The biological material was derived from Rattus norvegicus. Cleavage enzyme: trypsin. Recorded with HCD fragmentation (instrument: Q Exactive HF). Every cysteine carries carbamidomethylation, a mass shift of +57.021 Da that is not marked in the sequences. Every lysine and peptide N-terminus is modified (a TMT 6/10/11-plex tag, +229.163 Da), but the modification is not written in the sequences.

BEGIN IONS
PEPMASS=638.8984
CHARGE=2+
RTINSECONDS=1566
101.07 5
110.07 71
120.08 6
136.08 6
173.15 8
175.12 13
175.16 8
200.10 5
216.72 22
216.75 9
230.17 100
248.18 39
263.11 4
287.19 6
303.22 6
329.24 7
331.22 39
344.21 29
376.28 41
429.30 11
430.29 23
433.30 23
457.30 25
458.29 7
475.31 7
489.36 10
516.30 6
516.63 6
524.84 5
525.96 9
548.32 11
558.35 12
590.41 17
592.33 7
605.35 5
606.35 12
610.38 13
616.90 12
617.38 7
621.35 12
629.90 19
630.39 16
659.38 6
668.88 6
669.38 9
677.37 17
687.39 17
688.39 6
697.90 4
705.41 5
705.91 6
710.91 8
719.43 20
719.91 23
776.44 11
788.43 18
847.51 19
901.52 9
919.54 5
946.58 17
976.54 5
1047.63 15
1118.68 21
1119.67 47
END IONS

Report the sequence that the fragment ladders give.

Precursor (2+) at m/z 638.8984: neutral mass 1275.782 Da.

The y-ion series, read from the C-terminus, with a start of 19.018 (water plus a proton):
y1 376.28: +357.26 = K(+229.16)
y2 489.36: +113.08 = L/I
y3 590.41: +101.05 = T
y5 847.51: +257.10 = a gap that could be A + W, or C(+57.02) + P, or E + Q
y6 946.58: +99.07 = V
Gap between the last y ion and the whole peptide (MH+): 330.21 = T with the terminal +229.16

b ions, from the N-terminus, starting at a proton (1.007):
b1 331.22: +330.21 = T with the terminal +229.16
b2 430.29: +99.07 = V
b3 558.35: +128.06 = Q
b4 687.39: +129.04 = E
b5 788.43: +101.04 = T
b6 901.52: +113.09 = L/I
From: last b ion; to: whole peptide (MH+ - H2O); difference: 357.26 = K(+229.16)

The match is the peptide TVQETLK. Its calculated mass is 1275.780 Da. Note that the steps do not separate L from I.

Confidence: 98%
Peak assignments: 101.07 = Q immonium, 230.17 = tag ion, 303.22 = a1, 331.22 = b1, 376.28 = y1, 430.29 = b2, 489.36 = y2, 558.35 = b3, 590.41 = y3, 669.38 = b4-H2O, 687.39 = b4, 788.43 = b5, 847.51 = y5, 901.52 = b6, 946.58 = y6